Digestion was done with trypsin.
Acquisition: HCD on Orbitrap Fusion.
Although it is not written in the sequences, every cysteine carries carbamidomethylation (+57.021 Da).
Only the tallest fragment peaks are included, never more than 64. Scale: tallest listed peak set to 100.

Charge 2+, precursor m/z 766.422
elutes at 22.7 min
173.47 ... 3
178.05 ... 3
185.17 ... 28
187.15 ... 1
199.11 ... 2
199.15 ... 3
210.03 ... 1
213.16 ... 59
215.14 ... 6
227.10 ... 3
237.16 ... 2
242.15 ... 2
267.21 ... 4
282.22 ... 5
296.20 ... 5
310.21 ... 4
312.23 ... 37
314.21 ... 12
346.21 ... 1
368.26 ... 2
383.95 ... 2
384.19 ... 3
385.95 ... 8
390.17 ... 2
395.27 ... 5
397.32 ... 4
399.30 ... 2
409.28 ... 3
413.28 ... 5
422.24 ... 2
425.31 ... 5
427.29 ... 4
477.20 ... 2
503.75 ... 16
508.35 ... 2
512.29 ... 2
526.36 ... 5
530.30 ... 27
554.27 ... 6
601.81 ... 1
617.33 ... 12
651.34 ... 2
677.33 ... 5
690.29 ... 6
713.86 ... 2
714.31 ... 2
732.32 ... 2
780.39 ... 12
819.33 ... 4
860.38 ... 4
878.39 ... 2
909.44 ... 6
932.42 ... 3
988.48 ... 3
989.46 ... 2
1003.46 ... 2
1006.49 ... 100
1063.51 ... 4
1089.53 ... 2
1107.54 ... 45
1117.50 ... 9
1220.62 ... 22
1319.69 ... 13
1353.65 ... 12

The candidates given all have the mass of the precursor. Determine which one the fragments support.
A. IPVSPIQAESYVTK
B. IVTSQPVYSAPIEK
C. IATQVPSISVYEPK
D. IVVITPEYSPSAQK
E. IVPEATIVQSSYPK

Option D: IVVITPEYSPSAQK. Number of matched b and y ions: 1 for A, 3 for B, 0 for C, 15 for D and 3 for E.

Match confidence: 99%
What each peak is:
185.17: a2
187.15: int IT-28
199.11: int TP
199.15: int VV
213.16: b2
215.14: int IT
227.10: int PE
296.20: int VIT-18
312.23: b3
314.21: int VIT
346.21: y3
384.19: int PSAQ
390.17: int PEY
397.32: a4
413.28: int VVIT
425.31: b4
477.20: int PEYS
503.75: y9^2+
508.35: b5-18
512.29: y5-18
526.36: b5
530.30: y5
554.27: y10^2+
601.81: y11-18^2+
617.33: y6
651.34: y12-18^2+
780.39: y7
909.44: y8
988.48: y9-18
989.46: y9-17
1006.49: y9
1089.53: y10-18
1107.54: y10
1220.62: y11
1319.69: y12